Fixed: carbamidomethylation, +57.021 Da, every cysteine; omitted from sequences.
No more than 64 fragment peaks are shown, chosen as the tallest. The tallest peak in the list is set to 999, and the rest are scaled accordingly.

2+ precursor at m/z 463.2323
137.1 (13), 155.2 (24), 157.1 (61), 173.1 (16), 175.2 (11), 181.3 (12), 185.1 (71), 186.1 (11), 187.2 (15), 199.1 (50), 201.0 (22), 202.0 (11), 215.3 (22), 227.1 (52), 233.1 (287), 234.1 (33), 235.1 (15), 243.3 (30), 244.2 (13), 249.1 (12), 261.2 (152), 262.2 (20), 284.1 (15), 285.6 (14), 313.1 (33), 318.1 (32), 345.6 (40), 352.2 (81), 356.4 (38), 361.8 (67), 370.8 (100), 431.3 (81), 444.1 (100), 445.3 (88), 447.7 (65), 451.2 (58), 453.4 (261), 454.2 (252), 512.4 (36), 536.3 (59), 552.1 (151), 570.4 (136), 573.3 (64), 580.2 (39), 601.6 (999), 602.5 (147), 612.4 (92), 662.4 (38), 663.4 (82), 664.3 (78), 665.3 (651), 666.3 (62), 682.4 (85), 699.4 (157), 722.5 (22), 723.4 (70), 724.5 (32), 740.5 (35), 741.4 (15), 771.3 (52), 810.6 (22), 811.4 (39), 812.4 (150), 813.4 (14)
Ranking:
* LFEM[Oxidation]AYK[Label:13C(6)15N(2)]: 99%
Formula: C37[13C]6H64N6[15N]2O12S
Theoretical neutral mass: 924.4506 Da
Precursor error: -0.6 ppm
From protein: Stress-70 protein, mitochondrial (HSPA9, P38646)
Position in protein: 647-653
Species: Homo sapiens
Order not shown by the fragments: M4-A5
What each peak is:
ion	m/z
y5	665.3
a2	233.1
b2	261.2
y6	812.4
y5 13C	666.3
y4	536.3
b6	771.3
y2	318.1
b2-H2O	243.3
y1	155.2
y6 13C	813.4

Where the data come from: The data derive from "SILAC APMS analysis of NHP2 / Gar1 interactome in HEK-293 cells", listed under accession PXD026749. In terms of species, the sample is from Homo sapiens. The digest was prepared with trypsin. MS used: LTQ Orbitrap Elite. The fragment scans are low resolution (about ±0.5 m/z).